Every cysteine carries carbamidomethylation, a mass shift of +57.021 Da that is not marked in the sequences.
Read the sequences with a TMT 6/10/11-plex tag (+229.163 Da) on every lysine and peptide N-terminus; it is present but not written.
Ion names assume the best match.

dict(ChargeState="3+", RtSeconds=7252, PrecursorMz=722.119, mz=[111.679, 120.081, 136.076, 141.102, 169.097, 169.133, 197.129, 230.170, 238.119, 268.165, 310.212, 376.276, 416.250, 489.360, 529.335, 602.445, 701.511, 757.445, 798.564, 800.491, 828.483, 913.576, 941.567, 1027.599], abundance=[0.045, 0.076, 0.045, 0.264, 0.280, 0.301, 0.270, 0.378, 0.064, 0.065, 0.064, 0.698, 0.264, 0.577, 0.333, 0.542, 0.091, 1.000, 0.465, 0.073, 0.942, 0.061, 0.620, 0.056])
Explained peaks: 376.276 = y1, 489.360 = y2, 602.445 = y3, 701.511 = y4, 798.564 = y5, 416.250 = b1, 529.335 = b2, 757.445 = b4, 828.483 = b5, 941.567 = b6, 800.491 = a5, 913.576 = a6, 141.102 = internal-PA-CO, 169.097 = internal-PA, 169.133 = internal-PV-CO, 197.129 = internal-PV, 268.165 = internal-PAV, 310.212 = internal-PVI, 230.170 = intact tag
Best candidate: WLLDALPAVGTPVIIK [99%]
Monoisotopic mass: 2163.3437 Da
Backbone bonds with an ion: 10 of 15
Precursor neutral mass: 2163.335 Da
Residues the ladder does not order: L3-D4, P7-T11

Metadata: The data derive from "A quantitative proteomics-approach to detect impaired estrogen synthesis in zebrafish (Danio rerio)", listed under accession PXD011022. Species of origin: Danio rerio. Experimental condition: material: liver; time: 21 days exposure. Digestion enzyme: trypsin. Mass spectrometer: Q Exactive.